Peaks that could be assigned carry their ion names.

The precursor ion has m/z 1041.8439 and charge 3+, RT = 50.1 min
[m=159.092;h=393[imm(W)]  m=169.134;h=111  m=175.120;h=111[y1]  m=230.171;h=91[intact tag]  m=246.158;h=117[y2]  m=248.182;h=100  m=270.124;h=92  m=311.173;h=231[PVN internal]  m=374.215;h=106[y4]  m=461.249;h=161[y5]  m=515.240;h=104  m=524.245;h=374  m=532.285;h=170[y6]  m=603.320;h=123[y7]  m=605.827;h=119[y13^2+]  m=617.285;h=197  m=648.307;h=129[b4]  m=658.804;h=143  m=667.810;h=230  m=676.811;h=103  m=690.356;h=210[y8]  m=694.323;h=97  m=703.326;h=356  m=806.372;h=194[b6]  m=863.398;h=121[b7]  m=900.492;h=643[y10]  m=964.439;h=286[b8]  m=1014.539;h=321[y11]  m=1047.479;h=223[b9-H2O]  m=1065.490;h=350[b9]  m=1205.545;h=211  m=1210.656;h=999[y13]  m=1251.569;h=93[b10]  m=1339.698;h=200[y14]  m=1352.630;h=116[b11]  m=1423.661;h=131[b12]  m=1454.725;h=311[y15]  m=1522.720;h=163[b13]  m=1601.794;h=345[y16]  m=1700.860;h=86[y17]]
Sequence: [+229.1629]-SESDSAGTTWTAVFDEPVNPLSAASGAAR
How sure: 99%
Also possible: none found
PTMs: a TMT 6/10/11-plex tag on the N-terminus | Formula: C131[13C]4H208N35[15N]O49 | Calculated monoisotopic mass: 3122.4995 Da | Share of listed intensity explained: 76% | Backbone bonds with an ion: 21 of 28 | Protein: Protein phosphatase 6, regulatory subunit 2 (Ppp6r2, A0A0G2JV49) | Position in protein: 705-733 | Taxon: Rattus norvegicus | Measured neutral mass: 3122.510 Da

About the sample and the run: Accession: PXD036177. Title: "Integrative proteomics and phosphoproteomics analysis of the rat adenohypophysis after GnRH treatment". Derived from Rattus norvegicus. Sample conditions: material: adenohypophysis; multiplexed conditions: negative control and GnRH (gonadorelin) treated. The protease used was trypsin. The instrument was Q Exactive HF, and the fragmentation method was HCD.